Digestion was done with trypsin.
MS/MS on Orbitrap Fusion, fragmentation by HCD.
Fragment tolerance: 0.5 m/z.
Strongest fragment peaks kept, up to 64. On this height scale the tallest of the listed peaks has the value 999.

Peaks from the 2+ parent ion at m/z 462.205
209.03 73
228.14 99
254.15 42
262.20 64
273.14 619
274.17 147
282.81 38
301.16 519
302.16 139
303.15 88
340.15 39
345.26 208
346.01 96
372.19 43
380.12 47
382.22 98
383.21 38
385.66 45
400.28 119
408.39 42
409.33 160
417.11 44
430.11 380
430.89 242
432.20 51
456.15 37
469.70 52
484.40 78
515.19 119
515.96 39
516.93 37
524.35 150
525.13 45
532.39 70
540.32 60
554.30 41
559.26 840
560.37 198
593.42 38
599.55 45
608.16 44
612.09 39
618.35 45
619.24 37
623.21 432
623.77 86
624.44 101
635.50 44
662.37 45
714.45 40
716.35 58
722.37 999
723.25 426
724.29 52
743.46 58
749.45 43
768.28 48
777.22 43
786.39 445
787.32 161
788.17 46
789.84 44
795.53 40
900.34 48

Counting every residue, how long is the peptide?
Length: 7 residues.

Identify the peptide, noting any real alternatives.
HYVDM[+15.9949]SR
Assignment confidence: 99%
Lower-ranked matches: none

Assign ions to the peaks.
y(2) = 262.20, a(2) = 273.14, b(2) = 301.16, a(3) = 372.19, b(3)-H2O = 382.22, b(3) = 400.28, y(3) = 409.33, b(4) = 515.19, y(4) = 524.35, y(5) = 623.21, b(5) = 662.37, b(6) = 749.45, y(6) = 786.39, y(6) iso1 = 787.32

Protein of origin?
Coatomer subunit delta (At5g05010, Q93Y22), residues 20 to 26 (shared; other genes: 1).

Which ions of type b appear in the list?
b2, b3, b4, b5 and b6.